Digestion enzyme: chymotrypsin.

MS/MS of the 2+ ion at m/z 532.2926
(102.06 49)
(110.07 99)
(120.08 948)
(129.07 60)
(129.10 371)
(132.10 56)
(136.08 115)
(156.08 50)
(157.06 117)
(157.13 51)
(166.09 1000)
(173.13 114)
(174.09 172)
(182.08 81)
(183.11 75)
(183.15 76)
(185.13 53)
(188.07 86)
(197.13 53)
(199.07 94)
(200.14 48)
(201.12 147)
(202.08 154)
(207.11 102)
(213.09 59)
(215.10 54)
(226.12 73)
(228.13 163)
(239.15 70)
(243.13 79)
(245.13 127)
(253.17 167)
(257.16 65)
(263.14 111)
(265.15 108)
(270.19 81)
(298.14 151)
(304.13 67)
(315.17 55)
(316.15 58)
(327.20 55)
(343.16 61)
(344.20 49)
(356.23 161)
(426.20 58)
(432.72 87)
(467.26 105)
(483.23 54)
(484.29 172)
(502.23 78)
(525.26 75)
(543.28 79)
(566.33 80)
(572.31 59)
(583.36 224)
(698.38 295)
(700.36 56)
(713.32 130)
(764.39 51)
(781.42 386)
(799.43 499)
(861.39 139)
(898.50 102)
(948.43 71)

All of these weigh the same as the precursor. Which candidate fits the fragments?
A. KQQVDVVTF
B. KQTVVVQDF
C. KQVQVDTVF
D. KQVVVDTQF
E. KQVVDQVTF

The answer is C. The b and y ions that match come to 5 for A, 3 for B, 9 for C, 4 for D and 5 for E.

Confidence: 0.99
Assigned peaks:
- 120.08: imm. F
- 166.09: y(1)
- 173.13: int(TV-CO)
- 183.11: int(TV-H2O)
- 200.14: int(QV-CO)
- 201.12: int(TV)
- 215.10: int(VD)
- 228.13: int(QV)
- 239.15: b(2)-H2O
- 257.16: b(2)
- 265.15: y(2)
- 298.14: int(VDT-H2O)
- 316.15: int(VDT)
- 327.20: int(VQV)
- 343.16: int(QVD)
- 356.23: b(3)
- 467.26: b(4)-NH3
- 484.29: b(4)
- 566.33: b(5)-NH3
- 583.36: b(5)
- 698.38: b(6)
- 781.42: b(7)-H2O
- 799.43: b(7)
- 898.50: b(8)